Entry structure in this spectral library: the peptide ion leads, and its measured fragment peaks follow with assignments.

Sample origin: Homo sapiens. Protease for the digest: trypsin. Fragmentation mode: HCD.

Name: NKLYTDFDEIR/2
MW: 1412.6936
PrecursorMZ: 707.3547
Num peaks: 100
101.07 6
102.06 10 imm E
104.05 2
110.07 26
115.09 5
119.05 5
120.08 23 imm F
127.09 3
129.07 3
129.10 70
130.09 7
136.08 35 imm Y
137.10 2
137.12 7
139.09 2
143.12 10
147.11 8
155.13 5
156.08 2
159.08 2
159.09 2
165.10 2
169.13 5
171.11 2
173.13 3
175.12 17 y1
181.10 2
184.11 13
185.09 2
185.13 3
185.17 2
187.14 3
197.13 3
197.17 5
198.12 9
200.14 2
201.12 11
208.11 2
209.09 39
215.14 6
224.18 2
225.13 7 b2-H2O
226.08 2
226.12 38 b2-NH3
228.13 3
229.12 2
233.09 7
233.13 11
240.14 2
243.15 42 b2
245.08 2 DE internal
249.16 2
252.17 3
261.13 2
268.21 2
270.18 6
283.14 2
288.20 21 y2
304.16 2
310.18 2
321.19 13
338.22 20 b3-H2O
339.20 10 b3-NH3
356.23 43 b3
406.20 3
417.25 15 y3
429.18 2
519.29 8 b4
526.25 3
610.41 2
650.33 7 y10²⁺
655.32 9
673.30 3
679.34 23 y5
681.32 3
689.82 2
690.34 2
696.36 2
697.31 2
698.35 3 prec-H2O²⁺
698.84 8 prec-NH3²⁺
756.35 3
775.38 3
794.36 7
811.39 2
825.40 3
839.47 3
878.42 2
895.42 31 y7
940.52 9
1025.51 2
1034.48 2
1041.45 3 y8-NH3
1053.59 2
1058.48 100 y8
1060.47 5
1128.52 2
1153.57 2
1171.56 65 y9
1302.54 2
Probability: 0.99